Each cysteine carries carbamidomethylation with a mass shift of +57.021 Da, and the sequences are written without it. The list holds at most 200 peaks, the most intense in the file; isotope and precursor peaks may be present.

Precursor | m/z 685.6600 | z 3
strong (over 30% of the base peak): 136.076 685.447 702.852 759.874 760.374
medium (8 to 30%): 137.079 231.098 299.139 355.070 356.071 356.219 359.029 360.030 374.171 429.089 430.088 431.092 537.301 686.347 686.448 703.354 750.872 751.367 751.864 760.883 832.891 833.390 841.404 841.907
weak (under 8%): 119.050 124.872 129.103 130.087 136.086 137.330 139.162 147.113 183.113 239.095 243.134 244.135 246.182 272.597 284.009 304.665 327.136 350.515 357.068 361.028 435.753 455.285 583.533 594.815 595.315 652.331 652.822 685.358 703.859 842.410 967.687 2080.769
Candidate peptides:
1. [Gln->pyro-Glu]-QVYYNTDDEREGGSVLVK: fairly high, 90%
Mods: cyclisation to pyroglutamate on the N-terminus | Calculated mass: 2053.9593 Da | Precursor error: -0.5 ppm | Share of listed intensity explained: 61% | Backbone bonds with an ion: 8 of 17 | Source protein: Grainyhead-like protein 2 homolog (GRHL2, Q6ISB3) | Residues: 495-512 | Measured neutral mass: 2053.958 Da | Order taken from the database: Q1-Y3, E9-L16
Peak annotations:
* 147.113 = y1
* 246.182 = y2
* 537.301 = y10(2+)
* 594.815 = y11(2+)
* 652.331 = y12(2+)
* 702.852 = y13(2+)
* 759.874 = y14(2+)
* 841.404 = y15(2+)
* 374.171 = b3
* 129.103 = y1-H2O
* 130.087 = y1-NH3
* 750.872 = y14-H2O(2+)
* 751.367 = y14-NH3(2+)
* 832.891 = y15-NH3(2+)
* 183.113 = a2
* 299.139 = YY-CO internal
* 327.136 = YY internal
* 136.076 = imm Y
* 137.079 = imm Y+i
* 595.315 = y11(2+)+i
* 703.354 = y13(2+)+i
* 703.859 = y13(2+)+2i
* 751.864 = y14-NH3(2+)+i
* 760.374 = y14(2+)+i
* 833.390 = y15-NH3(2+)+i
* 841.907 = y15(2+)+i
* 842.410 = y15(2+)+2i

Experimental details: Taxon: Homo sapiens. The technique used to fragment the peptides was HCD.